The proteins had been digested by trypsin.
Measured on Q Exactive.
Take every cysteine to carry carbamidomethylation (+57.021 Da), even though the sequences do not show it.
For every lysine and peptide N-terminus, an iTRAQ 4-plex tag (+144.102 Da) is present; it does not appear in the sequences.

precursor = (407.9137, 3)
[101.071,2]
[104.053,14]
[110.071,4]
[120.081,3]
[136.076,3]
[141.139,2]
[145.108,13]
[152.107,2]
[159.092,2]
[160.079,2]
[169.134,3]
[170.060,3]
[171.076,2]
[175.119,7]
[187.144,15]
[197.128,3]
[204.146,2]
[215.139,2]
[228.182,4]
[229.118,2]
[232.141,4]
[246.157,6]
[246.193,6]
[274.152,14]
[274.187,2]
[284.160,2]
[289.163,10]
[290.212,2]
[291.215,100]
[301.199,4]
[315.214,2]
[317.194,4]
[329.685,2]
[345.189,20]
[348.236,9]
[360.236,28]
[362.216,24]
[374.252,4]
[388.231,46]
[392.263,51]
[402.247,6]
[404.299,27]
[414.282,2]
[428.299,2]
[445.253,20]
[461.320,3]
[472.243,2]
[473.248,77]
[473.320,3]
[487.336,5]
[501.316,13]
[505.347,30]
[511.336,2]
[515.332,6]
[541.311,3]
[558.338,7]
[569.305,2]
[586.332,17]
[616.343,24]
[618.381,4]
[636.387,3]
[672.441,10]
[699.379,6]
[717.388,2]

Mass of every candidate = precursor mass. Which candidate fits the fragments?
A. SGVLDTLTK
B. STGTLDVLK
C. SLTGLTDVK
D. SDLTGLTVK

SGVLDTLTK (A). Ion matches (b and y): 9 for A, 3 for B, 2 for C and 2 for D.

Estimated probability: 99%
Peak assignments: 145.108 intact tag; 187.144 internal TL-28; 197.128 internal TL-18; 204.146 a1; 215.139 internal TL; 229.118 internal LD; 232.141 b1; 274.187 y1-17; 289.163 b2; 291.215 y1; 360.236 a3; 374.252 y2-18; 388.231 b3; 392.263 y2; 473.320 a4; 487.336 y3-18; 501.316 b4; 505.347 y3; 616.343 b5; 699.379 b6-18; 717.388 b6